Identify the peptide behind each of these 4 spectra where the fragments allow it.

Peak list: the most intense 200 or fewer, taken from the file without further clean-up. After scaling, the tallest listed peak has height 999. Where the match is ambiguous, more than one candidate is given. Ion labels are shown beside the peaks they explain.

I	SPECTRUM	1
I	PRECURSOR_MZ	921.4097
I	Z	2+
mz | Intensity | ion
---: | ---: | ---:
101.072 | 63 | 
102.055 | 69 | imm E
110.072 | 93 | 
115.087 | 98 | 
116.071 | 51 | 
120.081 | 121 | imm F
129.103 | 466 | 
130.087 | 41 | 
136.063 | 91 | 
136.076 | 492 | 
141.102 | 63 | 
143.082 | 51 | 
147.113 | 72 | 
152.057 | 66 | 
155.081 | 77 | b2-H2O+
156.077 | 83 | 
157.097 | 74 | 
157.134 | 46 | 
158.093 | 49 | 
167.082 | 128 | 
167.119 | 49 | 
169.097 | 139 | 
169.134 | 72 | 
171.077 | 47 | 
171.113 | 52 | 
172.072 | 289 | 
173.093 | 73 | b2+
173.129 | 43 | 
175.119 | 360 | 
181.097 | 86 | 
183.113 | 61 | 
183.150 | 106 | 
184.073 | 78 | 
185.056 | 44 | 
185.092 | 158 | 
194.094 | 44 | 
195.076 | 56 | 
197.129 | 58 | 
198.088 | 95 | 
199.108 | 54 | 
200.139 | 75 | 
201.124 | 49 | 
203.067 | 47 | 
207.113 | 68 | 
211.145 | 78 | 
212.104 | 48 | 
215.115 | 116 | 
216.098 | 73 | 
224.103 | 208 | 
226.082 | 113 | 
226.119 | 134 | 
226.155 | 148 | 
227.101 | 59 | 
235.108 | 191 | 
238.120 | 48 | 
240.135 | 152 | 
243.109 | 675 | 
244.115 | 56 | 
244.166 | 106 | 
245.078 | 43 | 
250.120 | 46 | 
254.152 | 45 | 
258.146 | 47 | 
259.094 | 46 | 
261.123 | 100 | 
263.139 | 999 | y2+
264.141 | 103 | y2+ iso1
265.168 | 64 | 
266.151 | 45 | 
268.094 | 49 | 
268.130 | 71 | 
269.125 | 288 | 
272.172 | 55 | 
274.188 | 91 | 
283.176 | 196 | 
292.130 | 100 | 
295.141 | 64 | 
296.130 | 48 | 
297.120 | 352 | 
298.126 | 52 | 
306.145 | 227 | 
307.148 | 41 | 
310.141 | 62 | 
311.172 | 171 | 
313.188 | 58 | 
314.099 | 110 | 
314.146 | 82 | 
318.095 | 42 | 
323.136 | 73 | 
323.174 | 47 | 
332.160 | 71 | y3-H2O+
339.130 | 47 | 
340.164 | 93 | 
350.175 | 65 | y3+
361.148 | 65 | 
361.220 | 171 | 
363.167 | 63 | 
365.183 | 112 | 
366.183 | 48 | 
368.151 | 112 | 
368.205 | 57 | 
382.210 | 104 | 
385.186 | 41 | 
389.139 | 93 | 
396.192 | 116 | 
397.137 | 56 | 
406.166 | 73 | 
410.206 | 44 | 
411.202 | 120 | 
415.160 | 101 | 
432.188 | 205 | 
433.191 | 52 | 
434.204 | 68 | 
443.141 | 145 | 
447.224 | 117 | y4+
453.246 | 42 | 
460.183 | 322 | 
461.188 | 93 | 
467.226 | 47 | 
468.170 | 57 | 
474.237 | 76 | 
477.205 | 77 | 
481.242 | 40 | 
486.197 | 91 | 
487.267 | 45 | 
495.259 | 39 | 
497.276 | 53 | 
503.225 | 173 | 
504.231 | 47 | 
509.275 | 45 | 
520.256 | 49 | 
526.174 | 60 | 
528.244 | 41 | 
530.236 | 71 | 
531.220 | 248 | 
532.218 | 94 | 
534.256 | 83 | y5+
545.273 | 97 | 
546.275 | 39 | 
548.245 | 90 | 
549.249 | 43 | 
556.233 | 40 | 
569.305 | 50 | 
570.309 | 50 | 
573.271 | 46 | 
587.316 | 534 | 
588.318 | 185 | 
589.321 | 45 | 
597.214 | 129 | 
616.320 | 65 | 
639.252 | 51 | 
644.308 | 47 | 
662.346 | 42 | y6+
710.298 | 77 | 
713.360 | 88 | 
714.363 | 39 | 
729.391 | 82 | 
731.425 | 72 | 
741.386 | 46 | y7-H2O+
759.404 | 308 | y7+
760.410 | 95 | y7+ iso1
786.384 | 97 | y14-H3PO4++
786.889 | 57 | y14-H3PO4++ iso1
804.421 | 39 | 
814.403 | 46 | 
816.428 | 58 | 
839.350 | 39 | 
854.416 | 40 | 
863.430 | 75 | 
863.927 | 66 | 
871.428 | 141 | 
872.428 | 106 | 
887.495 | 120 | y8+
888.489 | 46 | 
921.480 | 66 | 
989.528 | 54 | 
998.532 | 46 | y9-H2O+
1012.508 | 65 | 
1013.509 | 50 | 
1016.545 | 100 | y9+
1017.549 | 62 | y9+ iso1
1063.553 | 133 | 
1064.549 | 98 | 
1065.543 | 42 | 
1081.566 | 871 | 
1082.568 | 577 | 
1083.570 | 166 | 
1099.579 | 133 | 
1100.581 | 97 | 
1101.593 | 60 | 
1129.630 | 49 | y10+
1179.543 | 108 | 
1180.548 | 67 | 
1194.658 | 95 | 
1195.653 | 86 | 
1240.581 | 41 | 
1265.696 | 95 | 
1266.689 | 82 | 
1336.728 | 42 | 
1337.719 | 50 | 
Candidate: ATS(+79.97)DEEIEKPKSPSPF, probability 70%

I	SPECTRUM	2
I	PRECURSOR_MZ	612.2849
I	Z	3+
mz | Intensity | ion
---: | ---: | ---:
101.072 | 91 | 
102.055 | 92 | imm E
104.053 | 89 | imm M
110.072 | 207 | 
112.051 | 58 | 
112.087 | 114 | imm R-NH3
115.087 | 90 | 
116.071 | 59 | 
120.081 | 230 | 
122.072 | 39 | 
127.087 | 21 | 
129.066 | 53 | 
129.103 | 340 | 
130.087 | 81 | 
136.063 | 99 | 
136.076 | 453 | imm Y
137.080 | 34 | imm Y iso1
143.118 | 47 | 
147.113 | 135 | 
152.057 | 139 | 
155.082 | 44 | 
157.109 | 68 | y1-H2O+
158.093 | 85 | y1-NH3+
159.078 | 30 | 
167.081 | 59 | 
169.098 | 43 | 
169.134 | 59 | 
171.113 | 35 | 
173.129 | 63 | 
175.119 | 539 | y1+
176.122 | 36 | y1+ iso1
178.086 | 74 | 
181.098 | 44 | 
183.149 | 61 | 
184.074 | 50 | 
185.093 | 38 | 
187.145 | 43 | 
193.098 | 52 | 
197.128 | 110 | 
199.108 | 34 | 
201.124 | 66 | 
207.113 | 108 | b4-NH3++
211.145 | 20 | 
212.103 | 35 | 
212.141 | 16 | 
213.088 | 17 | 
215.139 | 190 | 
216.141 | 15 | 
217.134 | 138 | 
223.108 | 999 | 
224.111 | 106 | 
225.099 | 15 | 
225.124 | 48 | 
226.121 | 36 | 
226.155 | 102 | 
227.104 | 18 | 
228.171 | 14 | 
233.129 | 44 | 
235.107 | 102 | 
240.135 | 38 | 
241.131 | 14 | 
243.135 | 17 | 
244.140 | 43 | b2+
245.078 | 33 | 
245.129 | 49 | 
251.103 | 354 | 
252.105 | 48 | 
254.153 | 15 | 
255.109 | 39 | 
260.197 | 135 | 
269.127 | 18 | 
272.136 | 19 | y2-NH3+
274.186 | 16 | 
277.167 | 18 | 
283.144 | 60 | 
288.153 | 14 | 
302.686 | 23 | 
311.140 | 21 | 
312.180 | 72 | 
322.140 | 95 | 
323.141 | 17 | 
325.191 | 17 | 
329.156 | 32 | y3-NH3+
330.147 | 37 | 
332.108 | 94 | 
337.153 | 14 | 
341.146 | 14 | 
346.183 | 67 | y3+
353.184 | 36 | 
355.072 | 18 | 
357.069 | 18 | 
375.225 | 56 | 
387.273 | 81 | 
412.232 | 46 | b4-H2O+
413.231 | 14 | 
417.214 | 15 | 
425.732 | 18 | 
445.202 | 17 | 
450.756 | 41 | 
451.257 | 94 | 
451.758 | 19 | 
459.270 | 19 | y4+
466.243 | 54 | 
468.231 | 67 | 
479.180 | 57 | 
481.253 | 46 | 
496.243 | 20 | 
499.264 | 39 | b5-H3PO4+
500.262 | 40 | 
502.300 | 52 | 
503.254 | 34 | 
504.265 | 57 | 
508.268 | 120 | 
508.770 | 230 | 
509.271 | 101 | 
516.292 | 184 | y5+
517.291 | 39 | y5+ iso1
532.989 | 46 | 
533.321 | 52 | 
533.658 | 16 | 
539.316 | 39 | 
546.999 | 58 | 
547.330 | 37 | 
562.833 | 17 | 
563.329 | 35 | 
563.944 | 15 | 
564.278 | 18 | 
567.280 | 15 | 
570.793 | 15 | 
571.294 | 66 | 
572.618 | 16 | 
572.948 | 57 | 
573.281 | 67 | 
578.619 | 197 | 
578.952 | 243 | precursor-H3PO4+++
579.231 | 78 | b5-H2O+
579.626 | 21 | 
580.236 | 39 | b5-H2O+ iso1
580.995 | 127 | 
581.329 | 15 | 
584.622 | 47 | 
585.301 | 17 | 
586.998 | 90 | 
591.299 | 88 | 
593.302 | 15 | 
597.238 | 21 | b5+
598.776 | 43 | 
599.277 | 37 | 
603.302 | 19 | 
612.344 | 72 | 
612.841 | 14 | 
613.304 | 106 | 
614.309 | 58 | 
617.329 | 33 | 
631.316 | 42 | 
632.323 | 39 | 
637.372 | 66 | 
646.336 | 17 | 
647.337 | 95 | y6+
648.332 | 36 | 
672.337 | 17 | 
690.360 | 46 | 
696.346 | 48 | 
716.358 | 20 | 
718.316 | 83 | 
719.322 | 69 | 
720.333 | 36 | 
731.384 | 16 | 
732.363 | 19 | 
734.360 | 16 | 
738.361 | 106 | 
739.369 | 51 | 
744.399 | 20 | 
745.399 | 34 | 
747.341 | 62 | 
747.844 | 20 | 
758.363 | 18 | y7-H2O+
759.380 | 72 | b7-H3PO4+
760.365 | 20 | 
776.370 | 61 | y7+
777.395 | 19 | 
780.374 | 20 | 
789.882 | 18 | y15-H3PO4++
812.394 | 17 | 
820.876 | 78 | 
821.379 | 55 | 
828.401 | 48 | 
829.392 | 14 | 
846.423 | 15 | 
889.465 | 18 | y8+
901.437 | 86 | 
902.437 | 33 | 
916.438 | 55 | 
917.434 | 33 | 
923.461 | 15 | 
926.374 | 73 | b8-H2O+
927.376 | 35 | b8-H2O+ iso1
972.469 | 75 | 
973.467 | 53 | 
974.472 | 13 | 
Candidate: RSSVS(+79.97)PYSLEMGLGNR at M+2, probability 45% or RSS(+79.97)VSPYSLEMGLGNR at M+2, probability 40% or RSSVSPY(+79.97)SLEMGLGNR at M+2, probability 5% or RS(+79.97)SVSPYSLEMGLGNR at M+2, probability 5%
The peaks do not settle the modification site.

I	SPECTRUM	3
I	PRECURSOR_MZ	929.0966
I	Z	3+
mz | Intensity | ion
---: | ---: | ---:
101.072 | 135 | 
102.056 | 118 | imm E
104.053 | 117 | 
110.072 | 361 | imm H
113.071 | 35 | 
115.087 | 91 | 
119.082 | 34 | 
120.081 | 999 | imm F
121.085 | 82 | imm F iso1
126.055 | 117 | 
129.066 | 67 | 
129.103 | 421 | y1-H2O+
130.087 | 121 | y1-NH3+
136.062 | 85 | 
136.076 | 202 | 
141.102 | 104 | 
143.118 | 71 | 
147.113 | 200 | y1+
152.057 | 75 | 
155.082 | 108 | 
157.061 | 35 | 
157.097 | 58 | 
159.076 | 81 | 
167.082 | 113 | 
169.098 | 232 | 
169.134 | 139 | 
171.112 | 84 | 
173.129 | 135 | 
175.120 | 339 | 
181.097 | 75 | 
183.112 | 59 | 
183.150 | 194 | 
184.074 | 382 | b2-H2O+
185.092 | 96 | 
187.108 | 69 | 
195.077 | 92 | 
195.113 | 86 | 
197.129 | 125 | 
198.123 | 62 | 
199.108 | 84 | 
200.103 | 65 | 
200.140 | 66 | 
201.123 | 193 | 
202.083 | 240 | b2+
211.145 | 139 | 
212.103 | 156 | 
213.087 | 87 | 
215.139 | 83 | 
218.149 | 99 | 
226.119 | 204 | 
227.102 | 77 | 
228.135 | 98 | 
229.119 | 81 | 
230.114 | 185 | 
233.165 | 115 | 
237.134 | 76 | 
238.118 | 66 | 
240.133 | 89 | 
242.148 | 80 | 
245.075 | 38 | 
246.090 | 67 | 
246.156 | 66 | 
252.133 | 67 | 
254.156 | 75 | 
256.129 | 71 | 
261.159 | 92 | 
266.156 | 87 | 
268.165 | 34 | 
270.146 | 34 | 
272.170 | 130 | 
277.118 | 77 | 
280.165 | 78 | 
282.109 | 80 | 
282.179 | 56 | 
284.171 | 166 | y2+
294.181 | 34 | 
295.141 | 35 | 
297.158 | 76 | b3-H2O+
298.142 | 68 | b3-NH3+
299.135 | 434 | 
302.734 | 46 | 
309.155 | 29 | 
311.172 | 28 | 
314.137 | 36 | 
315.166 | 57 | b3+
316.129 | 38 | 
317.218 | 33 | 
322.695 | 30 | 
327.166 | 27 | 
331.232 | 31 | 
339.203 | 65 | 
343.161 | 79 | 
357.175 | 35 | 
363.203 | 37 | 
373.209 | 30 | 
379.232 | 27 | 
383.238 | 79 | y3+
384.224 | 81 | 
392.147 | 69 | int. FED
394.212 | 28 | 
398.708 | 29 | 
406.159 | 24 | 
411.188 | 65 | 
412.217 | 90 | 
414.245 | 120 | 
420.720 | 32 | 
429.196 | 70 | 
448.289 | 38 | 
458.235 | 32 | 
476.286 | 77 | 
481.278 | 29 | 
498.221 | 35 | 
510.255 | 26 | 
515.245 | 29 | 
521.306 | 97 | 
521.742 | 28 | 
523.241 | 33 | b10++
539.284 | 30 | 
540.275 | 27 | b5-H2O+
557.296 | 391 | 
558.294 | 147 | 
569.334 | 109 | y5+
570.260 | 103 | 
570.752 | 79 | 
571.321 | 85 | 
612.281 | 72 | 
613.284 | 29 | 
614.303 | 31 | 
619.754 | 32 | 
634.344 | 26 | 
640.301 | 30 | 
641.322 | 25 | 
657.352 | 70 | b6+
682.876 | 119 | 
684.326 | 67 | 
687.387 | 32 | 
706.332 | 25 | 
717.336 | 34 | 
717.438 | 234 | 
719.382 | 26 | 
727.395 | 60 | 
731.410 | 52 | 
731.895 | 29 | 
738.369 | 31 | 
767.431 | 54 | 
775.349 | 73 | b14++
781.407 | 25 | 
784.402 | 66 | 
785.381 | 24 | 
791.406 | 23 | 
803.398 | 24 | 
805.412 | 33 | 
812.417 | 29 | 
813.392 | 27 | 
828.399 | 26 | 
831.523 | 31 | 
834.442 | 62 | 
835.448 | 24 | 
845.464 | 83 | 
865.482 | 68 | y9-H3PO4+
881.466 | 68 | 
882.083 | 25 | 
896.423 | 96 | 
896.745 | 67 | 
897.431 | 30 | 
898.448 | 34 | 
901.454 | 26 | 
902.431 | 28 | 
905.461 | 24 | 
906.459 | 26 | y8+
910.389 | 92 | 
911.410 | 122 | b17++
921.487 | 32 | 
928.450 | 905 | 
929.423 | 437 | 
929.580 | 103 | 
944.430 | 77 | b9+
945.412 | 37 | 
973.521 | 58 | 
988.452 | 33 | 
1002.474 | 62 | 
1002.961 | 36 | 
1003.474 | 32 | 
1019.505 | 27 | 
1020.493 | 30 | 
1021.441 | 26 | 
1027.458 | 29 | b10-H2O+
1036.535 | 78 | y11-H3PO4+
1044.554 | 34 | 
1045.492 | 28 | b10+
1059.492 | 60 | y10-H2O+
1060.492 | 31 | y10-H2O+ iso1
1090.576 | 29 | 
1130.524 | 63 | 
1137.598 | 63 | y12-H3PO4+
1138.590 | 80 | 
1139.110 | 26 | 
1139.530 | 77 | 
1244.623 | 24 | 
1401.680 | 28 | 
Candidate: SNLKDVGDDTFEDLTGNGS(+79.97)AVSVVHK at M+1, probability 70% or SNLKDVGDDTFEDLTGNGSAVS(+79.97)VVHK at M+1, probability 15%
The peaks do not settle the modification site.

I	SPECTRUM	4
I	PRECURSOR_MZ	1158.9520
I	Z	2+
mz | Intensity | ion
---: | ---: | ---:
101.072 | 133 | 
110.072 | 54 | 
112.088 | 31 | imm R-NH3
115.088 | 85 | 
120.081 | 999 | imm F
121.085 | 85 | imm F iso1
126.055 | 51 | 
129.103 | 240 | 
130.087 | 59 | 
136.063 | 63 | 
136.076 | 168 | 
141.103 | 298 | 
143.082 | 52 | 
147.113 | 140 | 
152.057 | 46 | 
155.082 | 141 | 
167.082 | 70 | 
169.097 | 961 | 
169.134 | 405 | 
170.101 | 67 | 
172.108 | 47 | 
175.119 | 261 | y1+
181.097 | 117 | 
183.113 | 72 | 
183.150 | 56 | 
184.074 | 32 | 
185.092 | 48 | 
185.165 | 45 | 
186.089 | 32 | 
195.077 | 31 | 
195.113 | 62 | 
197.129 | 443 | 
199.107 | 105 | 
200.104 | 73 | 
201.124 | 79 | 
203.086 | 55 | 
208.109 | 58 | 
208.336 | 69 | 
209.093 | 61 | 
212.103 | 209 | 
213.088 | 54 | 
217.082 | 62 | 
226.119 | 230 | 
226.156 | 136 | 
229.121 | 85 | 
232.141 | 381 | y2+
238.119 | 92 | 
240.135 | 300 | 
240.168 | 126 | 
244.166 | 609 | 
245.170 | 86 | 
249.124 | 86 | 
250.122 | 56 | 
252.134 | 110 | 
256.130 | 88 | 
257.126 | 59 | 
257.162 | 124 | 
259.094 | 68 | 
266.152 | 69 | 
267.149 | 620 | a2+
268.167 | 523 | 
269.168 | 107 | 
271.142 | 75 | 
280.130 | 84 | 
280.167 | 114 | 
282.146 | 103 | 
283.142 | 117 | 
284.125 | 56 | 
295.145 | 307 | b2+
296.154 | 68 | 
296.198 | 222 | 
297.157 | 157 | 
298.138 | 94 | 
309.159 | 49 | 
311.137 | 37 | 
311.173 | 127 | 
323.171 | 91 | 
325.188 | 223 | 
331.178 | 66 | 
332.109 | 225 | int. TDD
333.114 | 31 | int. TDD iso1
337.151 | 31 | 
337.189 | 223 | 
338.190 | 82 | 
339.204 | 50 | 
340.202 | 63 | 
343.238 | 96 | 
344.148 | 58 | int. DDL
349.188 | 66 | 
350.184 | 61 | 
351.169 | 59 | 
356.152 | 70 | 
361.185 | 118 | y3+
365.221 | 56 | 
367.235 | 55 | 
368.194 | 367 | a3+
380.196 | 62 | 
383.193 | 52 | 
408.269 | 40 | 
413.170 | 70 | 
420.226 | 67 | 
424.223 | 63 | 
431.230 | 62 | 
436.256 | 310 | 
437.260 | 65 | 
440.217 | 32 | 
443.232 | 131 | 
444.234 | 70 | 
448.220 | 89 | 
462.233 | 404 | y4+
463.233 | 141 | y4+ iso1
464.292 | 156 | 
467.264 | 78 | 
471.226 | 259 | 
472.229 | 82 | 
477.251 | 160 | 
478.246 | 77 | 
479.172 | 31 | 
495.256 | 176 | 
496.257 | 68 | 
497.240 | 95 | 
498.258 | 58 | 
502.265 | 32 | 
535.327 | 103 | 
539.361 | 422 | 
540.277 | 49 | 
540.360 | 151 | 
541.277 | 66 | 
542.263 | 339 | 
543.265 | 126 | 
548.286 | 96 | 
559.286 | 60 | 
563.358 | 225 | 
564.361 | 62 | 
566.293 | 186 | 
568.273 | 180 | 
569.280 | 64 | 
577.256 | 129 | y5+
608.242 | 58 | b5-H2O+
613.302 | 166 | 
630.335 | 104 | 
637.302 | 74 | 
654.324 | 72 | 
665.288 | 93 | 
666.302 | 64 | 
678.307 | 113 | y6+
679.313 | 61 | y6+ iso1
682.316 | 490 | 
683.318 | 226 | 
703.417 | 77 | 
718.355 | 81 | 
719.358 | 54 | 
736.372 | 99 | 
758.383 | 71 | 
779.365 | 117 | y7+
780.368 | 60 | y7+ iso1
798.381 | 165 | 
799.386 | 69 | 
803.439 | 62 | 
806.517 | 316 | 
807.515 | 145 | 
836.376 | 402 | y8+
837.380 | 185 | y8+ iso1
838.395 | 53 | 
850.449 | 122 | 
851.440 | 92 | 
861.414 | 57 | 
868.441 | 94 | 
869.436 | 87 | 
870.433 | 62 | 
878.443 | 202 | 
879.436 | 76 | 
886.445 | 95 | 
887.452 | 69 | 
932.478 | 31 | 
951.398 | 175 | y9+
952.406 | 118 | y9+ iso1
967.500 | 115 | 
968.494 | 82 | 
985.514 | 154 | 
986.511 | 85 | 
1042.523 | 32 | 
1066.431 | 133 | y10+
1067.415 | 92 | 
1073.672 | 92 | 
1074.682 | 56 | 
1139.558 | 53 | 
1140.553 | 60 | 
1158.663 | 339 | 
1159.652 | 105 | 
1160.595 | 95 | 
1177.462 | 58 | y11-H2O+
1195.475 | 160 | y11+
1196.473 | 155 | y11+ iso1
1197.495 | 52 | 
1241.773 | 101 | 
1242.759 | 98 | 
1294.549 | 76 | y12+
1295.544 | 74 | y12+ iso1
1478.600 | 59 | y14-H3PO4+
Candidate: FFTDDLS(+79.97)DVEDDGTTDTEGR at M+2, probability 80% or FFT(+79.97)DDLSDVEDDGTTDTEGR at M+2, probability 20%
The peaks do not settle the modification site.

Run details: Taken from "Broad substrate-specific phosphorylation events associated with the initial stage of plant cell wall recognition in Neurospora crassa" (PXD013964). The biological material was derived from Neurospora crassa. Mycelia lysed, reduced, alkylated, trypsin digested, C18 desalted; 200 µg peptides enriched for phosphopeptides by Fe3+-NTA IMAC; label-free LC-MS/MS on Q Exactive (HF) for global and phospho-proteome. The proteins underwent trypsin digestion.